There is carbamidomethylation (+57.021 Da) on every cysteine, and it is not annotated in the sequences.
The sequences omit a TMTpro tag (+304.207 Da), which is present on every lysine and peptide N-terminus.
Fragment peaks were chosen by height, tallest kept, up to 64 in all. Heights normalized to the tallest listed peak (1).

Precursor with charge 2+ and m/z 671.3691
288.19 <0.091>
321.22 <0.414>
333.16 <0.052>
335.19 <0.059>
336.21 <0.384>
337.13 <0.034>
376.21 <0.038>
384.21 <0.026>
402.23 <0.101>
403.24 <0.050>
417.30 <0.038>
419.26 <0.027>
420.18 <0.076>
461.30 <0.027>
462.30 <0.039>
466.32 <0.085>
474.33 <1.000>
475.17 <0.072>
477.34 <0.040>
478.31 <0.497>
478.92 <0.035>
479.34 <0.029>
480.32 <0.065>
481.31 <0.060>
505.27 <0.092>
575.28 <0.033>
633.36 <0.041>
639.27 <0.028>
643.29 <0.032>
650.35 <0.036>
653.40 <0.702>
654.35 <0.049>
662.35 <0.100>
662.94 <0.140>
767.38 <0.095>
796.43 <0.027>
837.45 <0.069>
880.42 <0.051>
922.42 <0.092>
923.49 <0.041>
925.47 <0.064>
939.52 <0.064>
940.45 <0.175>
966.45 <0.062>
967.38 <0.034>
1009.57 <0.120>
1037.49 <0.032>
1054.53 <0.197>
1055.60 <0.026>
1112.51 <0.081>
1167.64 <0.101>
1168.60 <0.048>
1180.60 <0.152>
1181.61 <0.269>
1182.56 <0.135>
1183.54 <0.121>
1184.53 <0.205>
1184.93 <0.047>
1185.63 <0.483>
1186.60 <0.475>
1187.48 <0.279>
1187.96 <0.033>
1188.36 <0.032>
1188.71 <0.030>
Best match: AEYVIESAR, very likely
Formula: C53[13C]7H97N13[15N]2O19
Monoisotopic mass: 1340.7261 Da
Cleavages seen: 6 of 8
Taxon: Homo sapiens
Neutral mass: 1340.724 Da
Order not fixed by the main ion series: Y3-V4, S7-A8
Peak annotations:
- y5^2+, 288.19
- y3, 333.16
- b1, 376.21
- y7^2+, 419.26
- y4, 462.30
- a2, 477.34
- b2, 505.27
- y5, 575.28
- b3-18, 650.35
- p-18^2+, 662.35
- b4, 767.38
- y7, 837.45
- b5, 880.42
- y8, 966.45
- y8 13C, 967.38
- b6, 1009.57
- b8, 1167.64
- b8 13C, 1168.60

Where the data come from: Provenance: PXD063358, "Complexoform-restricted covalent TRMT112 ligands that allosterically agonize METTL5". Species sampled: Homo sapiens. Recorded for this sample: strain: Ramos; material: cells; extract: streptavidin enrichment of probe-labelled proteins (protein-directed ABPP); method: TMT multiplex, MS3, Orbitrap; multiplexed conditions: DMSO or competitors FWG-1A, FWG-1B, FWG-2A, FWG-2B (50 µM, 3 h) followed by alkyne probes FWG-3A, FWG-3B, FWG-4A, FWG-4B (10 µM, 1 h); fraction: 05. Proteolysis was carried out with trypsin. The spectra were recorded with CID fragmentation. The fragment scans are low resolution (about ±0.5 m/z).